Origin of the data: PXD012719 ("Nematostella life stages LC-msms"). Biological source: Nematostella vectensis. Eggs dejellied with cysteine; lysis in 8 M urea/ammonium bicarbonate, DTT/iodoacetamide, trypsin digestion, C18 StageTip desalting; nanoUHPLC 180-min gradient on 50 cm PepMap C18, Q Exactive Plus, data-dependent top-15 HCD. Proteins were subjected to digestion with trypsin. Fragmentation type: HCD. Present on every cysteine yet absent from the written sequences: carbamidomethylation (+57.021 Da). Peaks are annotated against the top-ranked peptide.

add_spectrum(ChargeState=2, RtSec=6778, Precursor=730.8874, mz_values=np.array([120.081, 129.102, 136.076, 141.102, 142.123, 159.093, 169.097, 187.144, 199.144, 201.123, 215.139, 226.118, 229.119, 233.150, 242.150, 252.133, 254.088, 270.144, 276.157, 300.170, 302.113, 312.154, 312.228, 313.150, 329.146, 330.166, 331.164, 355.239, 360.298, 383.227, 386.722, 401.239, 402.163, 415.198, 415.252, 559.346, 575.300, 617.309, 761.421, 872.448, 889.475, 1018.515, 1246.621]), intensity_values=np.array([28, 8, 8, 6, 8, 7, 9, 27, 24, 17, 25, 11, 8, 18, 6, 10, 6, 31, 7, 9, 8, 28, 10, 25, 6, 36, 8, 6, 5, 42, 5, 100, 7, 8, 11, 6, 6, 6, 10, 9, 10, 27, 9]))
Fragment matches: {"129.102": "y1-H2O", "187.144": "a2", "215.139": "b2", "276.157": "y2", "312.154": "b3-H2O", "329.146": "int. EQA", "330.166": "b3", "559.346": "y5", "761.421": "y7", "872.448": "y8-NH3", "889.475": "y8", "1018.515": "y9", "1246.621": "y11"}
Proposed sequence: LTDIEQAMALVEK - 70% / ITDIEQAMALVEK - 30%
Observed mass: 1459.760 Da